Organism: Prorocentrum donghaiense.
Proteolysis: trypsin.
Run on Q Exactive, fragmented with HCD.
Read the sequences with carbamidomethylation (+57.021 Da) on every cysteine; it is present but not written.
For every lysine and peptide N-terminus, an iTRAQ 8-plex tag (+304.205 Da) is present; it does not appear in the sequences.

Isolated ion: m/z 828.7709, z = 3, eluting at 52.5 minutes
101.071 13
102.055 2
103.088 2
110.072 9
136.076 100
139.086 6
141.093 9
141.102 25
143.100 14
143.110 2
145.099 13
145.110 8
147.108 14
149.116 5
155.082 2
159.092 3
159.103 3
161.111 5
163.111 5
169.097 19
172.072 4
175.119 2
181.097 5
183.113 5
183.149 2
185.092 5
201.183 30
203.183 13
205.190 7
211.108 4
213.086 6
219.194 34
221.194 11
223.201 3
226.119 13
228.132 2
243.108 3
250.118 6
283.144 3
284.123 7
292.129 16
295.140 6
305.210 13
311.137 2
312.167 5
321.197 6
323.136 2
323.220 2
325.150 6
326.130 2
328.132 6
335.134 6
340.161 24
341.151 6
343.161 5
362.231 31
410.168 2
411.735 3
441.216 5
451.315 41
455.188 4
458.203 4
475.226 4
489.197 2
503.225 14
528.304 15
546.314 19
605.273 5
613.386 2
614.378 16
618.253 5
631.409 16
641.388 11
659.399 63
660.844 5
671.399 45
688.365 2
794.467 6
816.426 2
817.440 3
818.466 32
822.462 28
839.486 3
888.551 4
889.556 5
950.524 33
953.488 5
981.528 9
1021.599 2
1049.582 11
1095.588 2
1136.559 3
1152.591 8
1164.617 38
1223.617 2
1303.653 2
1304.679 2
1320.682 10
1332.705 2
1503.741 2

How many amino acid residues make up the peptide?
Number of residues: 17.

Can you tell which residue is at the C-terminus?
Lysine [K].

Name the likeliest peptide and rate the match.
GPSLYQVDPAGNYFGYK
Estimated probability: 0.99

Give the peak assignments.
{"immonium Q": 101.071, "immonium Y": 136.076, "int(PA-CO)": 141.102, "int(PA)": 169.097, "int(GN)": 172.072, "int(PS)": 185.092, "int(DP)": 213.086, "int(PAG)": 226.119, "int(QV)": 228.132, "int(AGN)": 243.108, "int(YF-CO)": 283.144, "int(DPA)": 284.123, "int(YQ)": 292.129, "intact tag": 305.210, "int(YF)": 311.137, "int(GNY)": 335.134, "int(PAGN)": 340.161, "int(QVD)": 343.161, "b1": 362.231, "y1": 451.315, "int(PAGNY)": 503.225, "b3-H2O": 528.304, "b3": 546.314, "y2": 614.378, "a4": 631.409, "b4-H2O": 641.388, "b4": 659.399, "y9^2": 660.844, "y3": 671.399, "int(PSLYQV)": 688.365, "a5": 794.467, "y4": 818.466, "b5": 822.462, "b6": 950.524, "y5": 981.528, "a7": 1021.599, "b7": 1049.582, "y7": 1152.591, "b8": 1164.617, "y8": 1223.617, "y9-NH3": 1303.653, "y9": 1320.682, "b10": 1332.705}